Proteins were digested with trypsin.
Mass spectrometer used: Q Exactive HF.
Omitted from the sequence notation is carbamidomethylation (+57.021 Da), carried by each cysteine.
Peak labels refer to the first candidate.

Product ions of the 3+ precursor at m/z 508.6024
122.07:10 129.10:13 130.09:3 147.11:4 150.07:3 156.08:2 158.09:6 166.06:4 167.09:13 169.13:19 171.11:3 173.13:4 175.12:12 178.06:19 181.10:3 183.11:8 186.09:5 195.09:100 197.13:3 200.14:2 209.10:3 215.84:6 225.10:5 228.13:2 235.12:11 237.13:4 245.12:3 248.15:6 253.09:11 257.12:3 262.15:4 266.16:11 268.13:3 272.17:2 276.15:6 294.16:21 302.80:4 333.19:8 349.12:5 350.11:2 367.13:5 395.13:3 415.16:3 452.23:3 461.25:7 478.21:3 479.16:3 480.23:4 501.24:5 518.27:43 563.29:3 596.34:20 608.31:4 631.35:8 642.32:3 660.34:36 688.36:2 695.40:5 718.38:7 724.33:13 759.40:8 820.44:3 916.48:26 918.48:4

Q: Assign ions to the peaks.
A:
y1 +R 175.12
y2 +S 262.15
y3 +A 333.19
y4 +Q 461.25
y5 +G 518.27
y6 +I 631.35
y7 +S 718.38
y9 +PT 916.48
b2 +LN 228.13
b4 +DH 480.23
b5 +K 608.31
y1-NH3 158.09
y2-NH3 245.12
y5-NH3 501.24
a2 200.14
int GQA 257.12
int NDH 367.13

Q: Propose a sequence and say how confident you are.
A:
1. LNDHKPTSIGQASR (confident)